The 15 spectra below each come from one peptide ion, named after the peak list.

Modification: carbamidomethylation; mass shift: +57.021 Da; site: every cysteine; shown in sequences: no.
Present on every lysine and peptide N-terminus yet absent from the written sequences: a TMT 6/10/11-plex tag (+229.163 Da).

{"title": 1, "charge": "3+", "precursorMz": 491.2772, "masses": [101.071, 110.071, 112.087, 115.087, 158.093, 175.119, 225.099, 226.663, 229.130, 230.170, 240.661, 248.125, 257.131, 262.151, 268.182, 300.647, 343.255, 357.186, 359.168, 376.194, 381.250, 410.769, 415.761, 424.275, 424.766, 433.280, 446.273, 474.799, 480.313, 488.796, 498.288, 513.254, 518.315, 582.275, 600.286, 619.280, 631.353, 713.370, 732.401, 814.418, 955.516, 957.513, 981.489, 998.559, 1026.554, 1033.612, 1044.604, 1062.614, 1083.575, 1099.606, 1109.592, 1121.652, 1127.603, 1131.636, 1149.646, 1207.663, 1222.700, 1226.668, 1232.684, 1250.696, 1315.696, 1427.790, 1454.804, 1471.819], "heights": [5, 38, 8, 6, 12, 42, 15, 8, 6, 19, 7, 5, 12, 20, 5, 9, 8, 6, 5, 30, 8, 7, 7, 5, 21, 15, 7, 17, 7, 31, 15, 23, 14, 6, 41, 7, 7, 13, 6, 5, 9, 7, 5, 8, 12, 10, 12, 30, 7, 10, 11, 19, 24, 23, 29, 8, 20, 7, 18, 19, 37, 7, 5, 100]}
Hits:
  ERPQTNATVAR [99%]
Chemical formula: C58[13C]4H107N20[15N]O20 | Precursor neutral mass: 1470.810 Da | Residues whose order the peaks leave open: E1-R2, P3-Q4
What each peak is:
175.119	y1
446.273	y4
631.353	y6
732.401	y7
957.513	y9
955.516	b6
1026.554	b7
1127.603	b8
1226.668	b9
158.093	y1-NH3
229.130	y2-NH3
498.288	b2-NH3
1109.592	b8-H2O
998.559	a7
1099.606	a8
1471.819	p
101.071	Imm-Q
112.087	Imm-R-NH3
230.170	whole tag

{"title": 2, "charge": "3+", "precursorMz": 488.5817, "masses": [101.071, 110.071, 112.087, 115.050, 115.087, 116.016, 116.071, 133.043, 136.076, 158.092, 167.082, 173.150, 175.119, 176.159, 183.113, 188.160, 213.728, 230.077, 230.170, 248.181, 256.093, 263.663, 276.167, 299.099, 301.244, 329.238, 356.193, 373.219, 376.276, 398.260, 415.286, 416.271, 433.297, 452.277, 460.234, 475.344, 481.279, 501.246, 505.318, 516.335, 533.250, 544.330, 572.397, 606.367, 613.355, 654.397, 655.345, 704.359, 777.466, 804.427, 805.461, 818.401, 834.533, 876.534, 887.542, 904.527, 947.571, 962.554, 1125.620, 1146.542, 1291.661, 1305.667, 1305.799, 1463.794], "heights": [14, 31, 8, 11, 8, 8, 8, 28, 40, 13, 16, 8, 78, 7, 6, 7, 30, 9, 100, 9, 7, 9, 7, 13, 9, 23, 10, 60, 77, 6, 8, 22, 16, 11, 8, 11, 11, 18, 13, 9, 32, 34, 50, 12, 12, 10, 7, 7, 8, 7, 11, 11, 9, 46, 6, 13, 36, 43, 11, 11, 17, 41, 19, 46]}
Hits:
  VSQCNLCPTR [99%]
Chemical formula: C56[13C]4H103N18[15N]O19S2 | Precursor neutral mass: 1462.723 Da | Residues whose order the peaks leave open: none
What each peak is:
175.119	y1
276.167	y2
373.219	y3
533.250	y4
329.238	b1
416.271	b2
544.330	b3
704.359	b4
818.401	b5
158.092	y1-NH3
356.193	y3-NH3
398.260	b2-H2O
301.244	a1
516.335	a3
101.071	Imm-Q
112.087	Imm-R-NH3
133.043	Imm-C(cam)
230.170	whole tag

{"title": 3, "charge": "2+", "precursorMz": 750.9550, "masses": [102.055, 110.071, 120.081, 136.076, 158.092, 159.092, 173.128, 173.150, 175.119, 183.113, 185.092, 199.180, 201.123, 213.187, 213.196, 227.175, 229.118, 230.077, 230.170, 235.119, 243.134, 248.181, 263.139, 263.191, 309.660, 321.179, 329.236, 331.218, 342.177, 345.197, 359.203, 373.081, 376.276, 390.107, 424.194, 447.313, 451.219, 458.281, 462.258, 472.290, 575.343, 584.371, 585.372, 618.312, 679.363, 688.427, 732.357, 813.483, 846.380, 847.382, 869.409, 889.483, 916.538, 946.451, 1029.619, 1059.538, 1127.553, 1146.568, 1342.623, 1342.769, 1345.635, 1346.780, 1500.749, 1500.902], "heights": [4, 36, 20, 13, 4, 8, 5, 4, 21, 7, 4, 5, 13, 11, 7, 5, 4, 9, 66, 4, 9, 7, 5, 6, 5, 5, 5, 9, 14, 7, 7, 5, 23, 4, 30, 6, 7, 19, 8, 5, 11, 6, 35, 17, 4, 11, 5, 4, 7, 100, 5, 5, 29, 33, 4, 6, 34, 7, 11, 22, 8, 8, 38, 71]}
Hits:
  TMLLLDILPSR [99%]
Chemical formula: C65[13C]4H122N15[15N]O18S | Precursor neutral mass: 1499.895 Da | Residues whose order the peaks leave open: L5-D6, P9-S10
What each peak is:
175.119	y1
359.203	y3
472.290	y4
585.372	y5
813.483	y7
331.218	b1
462.258	b2
575.343	b3
688.427	b4
916.538	b6
1029.619	b7
158.092	y1-NH3
342.177	y3-NH3
1500.902	p
230.170	whole tag

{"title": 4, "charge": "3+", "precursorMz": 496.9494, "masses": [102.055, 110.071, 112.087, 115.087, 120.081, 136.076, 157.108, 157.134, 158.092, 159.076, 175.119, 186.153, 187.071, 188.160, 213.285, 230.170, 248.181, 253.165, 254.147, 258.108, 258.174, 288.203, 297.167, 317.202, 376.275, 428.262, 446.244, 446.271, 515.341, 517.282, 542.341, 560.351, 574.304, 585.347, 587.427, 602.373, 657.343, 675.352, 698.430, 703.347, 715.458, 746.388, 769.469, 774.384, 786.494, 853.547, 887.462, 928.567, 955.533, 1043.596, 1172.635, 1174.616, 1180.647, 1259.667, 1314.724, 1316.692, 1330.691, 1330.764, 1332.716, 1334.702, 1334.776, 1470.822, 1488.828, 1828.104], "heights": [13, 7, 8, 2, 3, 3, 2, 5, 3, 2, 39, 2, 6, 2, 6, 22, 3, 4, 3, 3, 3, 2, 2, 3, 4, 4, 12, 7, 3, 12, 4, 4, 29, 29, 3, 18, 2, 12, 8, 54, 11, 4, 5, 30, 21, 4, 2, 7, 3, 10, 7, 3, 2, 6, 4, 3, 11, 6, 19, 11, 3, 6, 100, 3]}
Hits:
  SEAGEALSALRR [99%]
Chemical formula: C59[13C]4H110N19[15N]O21 | Precursor neutral mass: 1487.826 Da | Residues whose order the peaks leave open: A9-R11
What each peak is:
175.119	y1
515.341	y4
258.174	y4²⁺
602.373	y5
715.458	y6
786.494	y7
1043.596	y10
1172.635	y11
317.202	b1
446.244	b2
517.282	b3
574.304	b4
703.347	b5
774.384	b6
887.462	b7
1314.724	b11
157.108	y1-H2O
158.092	y1-NH3
585.347	y5-NH3
698.430	y6-NH3
769.469	y7-NH3
955.533	y9-NH3
675.352	a5
746.388	a6
1488.828	p
159.076	internal SA
187.071	internal GE
258.108	internal EAG
428.262	internal SALR
102.055	Imm-E
112.087	Imm-R-NH3
230.170	whole tag

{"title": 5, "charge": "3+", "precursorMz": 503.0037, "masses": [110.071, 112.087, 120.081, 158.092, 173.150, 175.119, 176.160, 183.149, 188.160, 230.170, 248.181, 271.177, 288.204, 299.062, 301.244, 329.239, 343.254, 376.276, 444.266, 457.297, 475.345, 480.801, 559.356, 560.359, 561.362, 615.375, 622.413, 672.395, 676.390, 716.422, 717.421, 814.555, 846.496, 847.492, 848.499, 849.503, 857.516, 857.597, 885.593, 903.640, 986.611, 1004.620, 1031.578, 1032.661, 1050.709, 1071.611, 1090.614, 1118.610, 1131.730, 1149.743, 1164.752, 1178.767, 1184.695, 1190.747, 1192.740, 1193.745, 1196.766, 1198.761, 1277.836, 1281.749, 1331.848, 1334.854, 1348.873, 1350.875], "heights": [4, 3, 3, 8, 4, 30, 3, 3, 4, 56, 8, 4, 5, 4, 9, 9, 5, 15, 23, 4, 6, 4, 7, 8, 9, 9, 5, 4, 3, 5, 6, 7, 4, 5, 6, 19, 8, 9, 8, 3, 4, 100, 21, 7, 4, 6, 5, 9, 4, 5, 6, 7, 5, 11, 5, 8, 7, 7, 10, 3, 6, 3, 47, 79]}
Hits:
  LKNAFVK [90%]
Chemical formula: C63[13C]12H126N13[15N]3O15 | Precursor neutral mass: 1505.989 Da | Residues whose order the peaks leave open: K2-N3
What each peak is:
376.276	y1
475.345	y2
622.413	y3
1164.752	y6
343.254	b1
814.555	b3
885.593	b4
1032.661	b5
1131.730	b6
857.597	a4
120.081	Imm-F
230.170	whole tag

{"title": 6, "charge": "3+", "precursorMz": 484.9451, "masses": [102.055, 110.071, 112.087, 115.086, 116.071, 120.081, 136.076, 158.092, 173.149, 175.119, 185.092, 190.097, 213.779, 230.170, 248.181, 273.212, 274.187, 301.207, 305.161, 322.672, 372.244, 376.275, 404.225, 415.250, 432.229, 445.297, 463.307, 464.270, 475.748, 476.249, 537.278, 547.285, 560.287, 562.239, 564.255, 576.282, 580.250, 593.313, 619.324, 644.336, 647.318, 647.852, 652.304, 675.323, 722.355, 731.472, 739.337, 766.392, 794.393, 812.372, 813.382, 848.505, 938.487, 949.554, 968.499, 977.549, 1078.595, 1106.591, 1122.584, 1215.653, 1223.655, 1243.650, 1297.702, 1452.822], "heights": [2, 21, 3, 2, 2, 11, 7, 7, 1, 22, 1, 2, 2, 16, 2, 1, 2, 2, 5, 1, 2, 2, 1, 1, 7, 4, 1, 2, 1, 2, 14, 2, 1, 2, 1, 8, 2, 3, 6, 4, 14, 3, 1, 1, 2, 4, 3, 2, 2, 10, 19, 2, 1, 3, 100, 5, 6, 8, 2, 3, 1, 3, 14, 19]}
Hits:
  AYEEAQKR [90%]
Chemical formula: C58[13C]8H107N15[15N]2O19 | Precursor neutral mass: 1451.813 Da | Residues whose order the peaks leave open: A5-K7
What each peak is:
175.119	y1
731.472	y4
301.207	b1
464.270	b2
593.313	b3
722.355	b4
158.092	y1-NH3
273.212	a1
1452.822	p
102.055	Imm-E
112.087	Imm-R-NH3
136.076	Imm-Y
230.170	whole tag

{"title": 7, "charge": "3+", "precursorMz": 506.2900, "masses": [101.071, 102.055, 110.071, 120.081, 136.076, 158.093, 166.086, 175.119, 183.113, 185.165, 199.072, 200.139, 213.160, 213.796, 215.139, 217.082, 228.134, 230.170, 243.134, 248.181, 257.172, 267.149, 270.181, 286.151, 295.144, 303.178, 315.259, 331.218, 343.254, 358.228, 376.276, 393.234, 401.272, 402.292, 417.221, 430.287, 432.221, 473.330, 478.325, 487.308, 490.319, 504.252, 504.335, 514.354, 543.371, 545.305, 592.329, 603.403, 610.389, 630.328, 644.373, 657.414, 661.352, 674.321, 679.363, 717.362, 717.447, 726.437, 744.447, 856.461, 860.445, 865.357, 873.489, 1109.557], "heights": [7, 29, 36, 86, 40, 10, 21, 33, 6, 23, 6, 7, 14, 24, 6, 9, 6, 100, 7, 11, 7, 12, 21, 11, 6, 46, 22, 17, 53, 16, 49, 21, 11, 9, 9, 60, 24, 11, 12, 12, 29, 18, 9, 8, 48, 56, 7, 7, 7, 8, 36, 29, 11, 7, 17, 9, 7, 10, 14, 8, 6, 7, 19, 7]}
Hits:
  TVLNSEVLEQR [99%]
Chemical formula: C62[13C]4H114N17[15N]O22 | Precursor neutral mass: 1515.848 Da | Residues whose order the peaks leave open: none
What each peak is:
175.119	y1
303.178	y2
432.221	y3
545.305	y4
644.373	y5
860.445	y7
331.218	b1
430.287	b2
543.371	b3
657.414	b4
744.447	b5
873.489	b6
158.093	y1-NH3
286.151	y2-NH3
726.437	b5-H2O
856.461	b6-NH3
402.292	a2
101.071	Imm-Q
102.055	Imm-E
230.170	whole tag

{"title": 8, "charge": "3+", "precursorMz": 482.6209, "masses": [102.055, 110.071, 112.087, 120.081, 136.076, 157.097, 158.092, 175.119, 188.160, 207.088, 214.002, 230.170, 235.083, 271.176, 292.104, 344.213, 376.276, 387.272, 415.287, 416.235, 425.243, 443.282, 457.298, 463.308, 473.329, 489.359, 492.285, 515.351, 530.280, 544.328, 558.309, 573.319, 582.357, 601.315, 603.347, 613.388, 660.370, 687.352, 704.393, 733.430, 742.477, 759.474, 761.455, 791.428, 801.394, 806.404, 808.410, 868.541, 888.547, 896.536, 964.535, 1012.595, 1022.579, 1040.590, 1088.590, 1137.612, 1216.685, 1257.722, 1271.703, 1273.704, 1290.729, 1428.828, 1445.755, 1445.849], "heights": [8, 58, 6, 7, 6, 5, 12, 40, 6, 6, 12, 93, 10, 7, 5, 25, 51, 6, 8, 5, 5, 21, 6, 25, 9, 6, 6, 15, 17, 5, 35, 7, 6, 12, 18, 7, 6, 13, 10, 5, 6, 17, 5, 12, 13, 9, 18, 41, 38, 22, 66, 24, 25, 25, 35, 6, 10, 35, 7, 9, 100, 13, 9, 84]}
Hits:
  NVDENIRK [99%]
Chemical formula: C56[13C]8H110N16[15N]2O19 | Precursor neutral mass: 1444.841 Da | Residues whose order the peaks leave open: I6-R7
What each peak is:
376.276	y1
888.547	y5
344.213	b1
443.282	b2
558.309	b3
687.352	b4
801.394	b5
515.351	y2-NH3
742.477	y4-NH3
415.287	a2
1445.849	p
102.055	Imm-E
112.087	Imm-R-NH3
230.170	whole tag

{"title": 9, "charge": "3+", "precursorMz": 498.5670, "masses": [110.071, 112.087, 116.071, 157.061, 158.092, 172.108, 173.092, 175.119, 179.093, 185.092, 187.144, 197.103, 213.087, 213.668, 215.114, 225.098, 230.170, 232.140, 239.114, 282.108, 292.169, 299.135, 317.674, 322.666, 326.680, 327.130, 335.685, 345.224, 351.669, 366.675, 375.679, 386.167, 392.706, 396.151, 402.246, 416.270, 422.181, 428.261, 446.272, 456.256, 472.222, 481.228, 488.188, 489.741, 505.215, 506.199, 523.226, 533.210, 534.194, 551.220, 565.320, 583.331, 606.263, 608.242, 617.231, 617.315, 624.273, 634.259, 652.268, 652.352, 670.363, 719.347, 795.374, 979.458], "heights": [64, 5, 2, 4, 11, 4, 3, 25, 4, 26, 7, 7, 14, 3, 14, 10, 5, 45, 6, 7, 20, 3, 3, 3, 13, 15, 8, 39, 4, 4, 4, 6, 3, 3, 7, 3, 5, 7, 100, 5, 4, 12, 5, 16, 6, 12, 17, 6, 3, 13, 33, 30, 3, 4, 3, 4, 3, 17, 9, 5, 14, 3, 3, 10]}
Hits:
  VSSNQDPDSCR [90%]
Chemical formula: C55[13C]4H97N18[15N]O24S | Precursor neutral mass: 1492.679 Da | Residues whose order the peaks leave open: V1-S2, S3-D6, P7-D8, S9-C10
What each peak is:
175.119	y1
422.181	y3
634.259	y5
416.270	b2
158.092	y1-NH3
617.231	y5-NH3
112.087	Imm-R-NH3
230.170	whole tag

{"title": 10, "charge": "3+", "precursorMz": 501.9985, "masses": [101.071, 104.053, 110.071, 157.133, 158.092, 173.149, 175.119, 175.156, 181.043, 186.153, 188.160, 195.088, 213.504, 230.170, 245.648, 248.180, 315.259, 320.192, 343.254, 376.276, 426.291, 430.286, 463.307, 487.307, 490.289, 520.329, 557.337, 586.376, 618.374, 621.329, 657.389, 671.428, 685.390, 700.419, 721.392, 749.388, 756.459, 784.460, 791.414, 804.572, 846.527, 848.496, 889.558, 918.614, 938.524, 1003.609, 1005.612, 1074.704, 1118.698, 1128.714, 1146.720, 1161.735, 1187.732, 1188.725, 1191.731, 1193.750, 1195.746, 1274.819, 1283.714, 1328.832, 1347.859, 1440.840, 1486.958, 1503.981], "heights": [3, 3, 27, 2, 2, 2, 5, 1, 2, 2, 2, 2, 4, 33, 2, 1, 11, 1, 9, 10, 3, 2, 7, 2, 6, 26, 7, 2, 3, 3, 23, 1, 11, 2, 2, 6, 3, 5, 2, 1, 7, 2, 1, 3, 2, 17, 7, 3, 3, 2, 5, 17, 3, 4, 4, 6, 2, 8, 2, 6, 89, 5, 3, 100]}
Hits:
  ISGVNAKK [90%]
Chemical formula: C59[13C]12H125N14[15N]3O17 | Precursor neutral mass: 1502.974 Da | Residues whose order the peaks leave open: A6-K7
What each peak is:
376.276	y1
804.572	y3
918.614	y4
1074.704	y6
1161.735	y7
343.254	b1
430.286	b2
487.307	b3
586.376	b4
700.419	b5
1128.714	b7
315.259	a1
1503.981	p
230.170	whole tag

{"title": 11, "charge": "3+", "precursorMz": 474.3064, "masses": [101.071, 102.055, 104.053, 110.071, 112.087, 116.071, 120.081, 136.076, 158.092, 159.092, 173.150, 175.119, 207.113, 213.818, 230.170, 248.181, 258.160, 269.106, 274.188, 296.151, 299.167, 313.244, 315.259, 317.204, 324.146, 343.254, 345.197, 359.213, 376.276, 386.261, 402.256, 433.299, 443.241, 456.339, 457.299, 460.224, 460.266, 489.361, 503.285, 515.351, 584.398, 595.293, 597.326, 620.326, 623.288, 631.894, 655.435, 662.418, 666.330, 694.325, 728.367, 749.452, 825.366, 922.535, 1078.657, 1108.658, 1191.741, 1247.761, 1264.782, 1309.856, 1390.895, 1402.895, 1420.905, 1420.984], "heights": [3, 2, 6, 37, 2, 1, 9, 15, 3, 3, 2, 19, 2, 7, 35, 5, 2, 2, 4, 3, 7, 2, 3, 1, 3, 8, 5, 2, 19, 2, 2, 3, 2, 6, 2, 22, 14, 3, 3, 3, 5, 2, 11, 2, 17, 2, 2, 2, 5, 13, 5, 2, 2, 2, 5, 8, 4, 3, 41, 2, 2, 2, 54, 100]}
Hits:
  LLQASFKR [90%]
Chemical formula: C60[13C]8H115N15[15N]2O15 | Precursor neutral mass: 1419.897 Da | Residues whose order the peaks leave open: S5-K7
What each peak is:
175.119	y1
1078.657	y7
343.254	b1
456.339	b2
584.398	b3
655.435	b4
158.092	y1-NH3
515.351	y2-NH3
662.418	y3-NH3
749.452	y4-NH3
315.259	a1
1420.905	p
101.071	Imm-Q
112.087	Imm-R-NH3
120.081	Imm-F
230.170	whole tag

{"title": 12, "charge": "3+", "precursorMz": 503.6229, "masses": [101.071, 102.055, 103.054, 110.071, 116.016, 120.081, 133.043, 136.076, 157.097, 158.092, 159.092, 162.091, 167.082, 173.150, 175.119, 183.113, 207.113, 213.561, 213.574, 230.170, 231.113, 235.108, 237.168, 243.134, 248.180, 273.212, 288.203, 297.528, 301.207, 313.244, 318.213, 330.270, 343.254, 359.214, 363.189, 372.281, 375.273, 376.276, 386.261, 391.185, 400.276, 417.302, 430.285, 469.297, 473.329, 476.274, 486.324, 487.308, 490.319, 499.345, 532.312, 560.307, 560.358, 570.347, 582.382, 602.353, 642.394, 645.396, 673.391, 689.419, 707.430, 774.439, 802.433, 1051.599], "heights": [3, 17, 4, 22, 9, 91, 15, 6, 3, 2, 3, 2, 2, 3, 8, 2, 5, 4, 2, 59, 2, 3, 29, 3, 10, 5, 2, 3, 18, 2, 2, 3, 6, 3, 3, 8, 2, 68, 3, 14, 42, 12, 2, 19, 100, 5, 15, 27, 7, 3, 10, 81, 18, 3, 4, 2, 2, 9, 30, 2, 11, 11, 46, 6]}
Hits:
  AVCLEFSPK [99%]
Chemical formula: C63[13C]8H115N13[15N]2O18S | Precursor neutral mass: 1507.847 Da | Residues whose order the peaks leave open: none
What each peak is:
376.276	y1
473.329	y2
237.168	y2²⁺
560.358	y3
707.430	y4
301.207	b1
400.276	b2
560.307	b3
673.391	b4
802.433	b5
689.419	y4-H2O
273.212	a1
372.281	a2
532.312	a3
645.396	a4
774.439	a5
207.113	internal FS-CO
235.108	internal FS
243.134	internal LE
102.055	Imm-E
120.081	Imm-F
133.043	Imm-C(cam)
230.170	whole tag

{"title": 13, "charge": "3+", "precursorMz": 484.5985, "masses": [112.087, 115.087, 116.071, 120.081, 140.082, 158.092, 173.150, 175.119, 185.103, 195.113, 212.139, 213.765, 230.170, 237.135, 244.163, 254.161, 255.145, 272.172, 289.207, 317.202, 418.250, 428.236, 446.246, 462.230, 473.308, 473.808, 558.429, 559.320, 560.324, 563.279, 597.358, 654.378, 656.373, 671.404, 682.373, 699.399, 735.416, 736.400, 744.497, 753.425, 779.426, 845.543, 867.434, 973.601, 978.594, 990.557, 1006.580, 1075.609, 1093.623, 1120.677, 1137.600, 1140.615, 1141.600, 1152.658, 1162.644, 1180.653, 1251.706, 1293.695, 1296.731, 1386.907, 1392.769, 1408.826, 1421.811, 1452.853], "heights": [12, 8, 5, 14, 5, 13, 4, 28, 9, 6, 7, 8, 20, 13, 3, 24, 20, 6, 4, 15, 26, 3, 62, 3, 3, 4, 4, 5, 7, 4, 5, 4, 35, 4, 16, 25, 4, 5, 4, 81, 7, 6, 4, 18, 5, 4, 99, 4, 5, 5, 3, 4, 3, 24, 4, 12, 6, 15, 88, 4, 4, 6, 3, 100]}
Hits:
  REVFQTASER [90%]
Chemical formula: C59[13C]4H103N18[15N]O20 | Precursor neutral mass: 1450.774 Da | Residues whose order the peaks leave open: R1-Q5, A7-E9
What each peak is:
175.119	y1
462.230	y4
563.279	y5
990.557	b6
158.092	y1-NH3
597.358	b3-NH3
112.087	Imm-R-NH3
120.081	Imm-F
230.170	whole tag

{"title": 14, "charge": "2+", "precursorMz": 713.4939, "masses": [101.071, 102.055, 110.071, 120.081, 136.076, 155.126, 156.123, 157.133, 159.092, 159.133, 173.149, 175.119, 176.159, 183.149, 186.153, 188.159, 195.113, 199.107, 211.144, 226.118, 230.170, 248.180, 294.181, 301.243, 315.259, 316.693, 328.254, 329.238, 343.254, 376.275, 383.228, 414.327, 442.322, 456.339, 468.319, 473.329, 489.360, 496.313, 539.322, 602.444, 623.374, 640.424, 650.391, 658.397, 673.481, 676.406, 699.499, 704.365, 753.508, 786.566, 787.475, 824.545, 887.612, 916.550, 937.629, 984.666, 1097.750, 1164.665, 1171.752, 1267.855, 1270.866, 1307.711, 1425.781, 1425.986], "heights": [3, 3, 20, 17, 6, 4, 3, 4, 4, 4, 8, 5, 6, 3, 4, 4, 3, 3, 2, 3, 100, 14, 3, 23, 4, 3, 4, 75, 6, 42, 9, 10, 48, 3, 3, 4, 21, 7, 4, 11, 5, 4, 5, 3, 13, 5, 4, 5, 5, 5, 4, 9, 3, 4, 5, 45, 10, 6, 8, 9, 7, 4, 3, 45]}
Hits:
  VIPTLALLK [99%]
Chemical formula: C63[13C]8H126N12[15N]2O15 | Precursor neutral mass: 1424.973 Da | Residues whose order the peaks leave open: none
What each peak is:
376.275	y1
489.360	y2
602.444	y3
673.481	y4
786.566	y5
887.612	y6
984.666	y7
1097.750	y8
329.238	b1
442.322	b2
640.424	b4
753.508	b5
824.545	b6
937.629	b7
301.243	a1
414.327	a2
1425.986	p
183.149	internal IP-CO
199.107	internal PT
211.144	internal IP
383.228	internal PTLA
496.313	internal PTLAL
230.170	whole tag

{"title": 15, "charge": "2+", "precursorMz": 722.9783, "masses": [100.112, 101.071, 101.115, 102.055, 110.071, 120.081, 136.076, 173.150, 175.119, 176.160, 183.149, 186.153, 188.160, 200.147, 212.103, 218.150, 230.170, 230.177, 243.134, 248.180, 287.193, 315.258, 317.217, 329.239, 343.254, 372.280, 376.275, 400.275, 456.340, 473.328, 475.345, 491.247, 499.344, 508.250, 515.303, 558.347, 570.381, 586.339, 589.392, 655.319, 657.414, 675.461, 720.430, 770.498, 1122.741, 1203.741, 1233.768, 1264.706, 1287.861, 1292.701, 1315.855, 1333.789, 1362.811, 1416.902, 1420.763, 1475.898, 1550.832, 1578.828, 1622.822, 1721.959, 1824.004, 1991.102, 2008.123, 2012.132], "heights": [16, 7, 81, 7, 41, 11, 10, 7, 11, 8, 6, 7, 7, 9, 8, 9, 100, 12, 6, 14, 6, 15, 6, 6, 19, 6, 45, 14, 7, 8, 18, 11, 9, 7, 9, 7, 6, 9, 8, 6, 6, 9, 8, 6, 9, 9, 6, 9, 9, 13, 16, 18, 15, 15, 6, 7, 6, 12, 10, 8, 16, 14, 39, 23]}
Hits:
  GLVASLISVK [90%]
Chemical formula: C61[13C]8H123N13[15N]2O17 | Precursor neutral mass: 1443.942 Da | Residues whose order the peaks leave open: I7-S8
What each peak is:
376.275	y1
475.345	y2
675.461	y4
287.193	b1
400.275	b2
499.344	b3
570.381	b4
657.414	b5
770.498	b6
372.280	a2
230.170	whole tag

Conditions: Organism of origin: Homo sapiens. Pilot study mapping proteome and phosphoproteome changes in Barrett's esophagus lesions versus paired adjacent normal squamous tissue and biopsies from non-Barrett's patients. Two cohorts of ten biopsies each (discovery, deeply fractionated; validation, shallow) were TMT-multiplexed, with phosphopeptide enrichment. The proteins were cleaved with trypsin. The measurements were made on Q Exactive HF-X. Processing: isotope clusters collapsed and converted to charge 1; other peaks left as measured.